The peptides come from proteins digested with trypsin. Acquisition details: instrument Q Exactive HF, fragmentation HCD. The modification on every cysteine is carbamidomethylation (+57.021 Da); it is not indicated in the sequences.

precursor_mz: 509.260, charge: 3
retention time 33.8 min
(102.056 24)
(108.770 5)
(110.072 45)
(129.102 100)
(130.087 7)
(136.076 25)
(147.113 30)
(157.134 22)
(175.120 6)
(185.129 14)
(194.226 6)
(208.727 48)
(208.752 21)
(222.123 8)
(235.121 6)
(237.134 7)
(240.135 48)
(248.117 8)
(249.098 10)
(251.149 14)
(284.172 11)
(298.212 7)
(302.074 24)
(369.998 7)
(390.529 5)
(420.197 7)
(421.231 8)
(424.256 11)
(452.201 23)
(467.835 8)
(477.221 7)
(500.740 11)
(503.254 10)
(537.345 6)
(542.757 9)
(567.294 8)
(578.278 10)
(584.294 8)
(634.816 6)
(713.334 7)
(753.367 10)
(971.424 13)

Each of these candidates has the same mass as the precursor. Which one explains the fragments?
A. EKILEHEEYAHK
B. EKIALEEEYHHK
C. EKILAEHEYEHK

(B)

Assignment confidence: almost certain
Fragment annotation: 129.102: y1-H2O, 240.135: b2-H2O, 110.072: immonium H, 147.113: y1, 136.076: immonium Y, 102.056: a1, 157.134: internal-IA-CO, 185.129: internal-IA, 971.424: y7, 284.172: y2, 424.256: b4-H2O, 503.254: p-H2O^3, 578.278: y9^2, 542.757: y8^2, 584.294: y4, 421.231: y3, 130.087: y1-NH3, 298.212: internal-IAL, 713.334: y5, 537.345: b5-H2O, 634.816: y10^2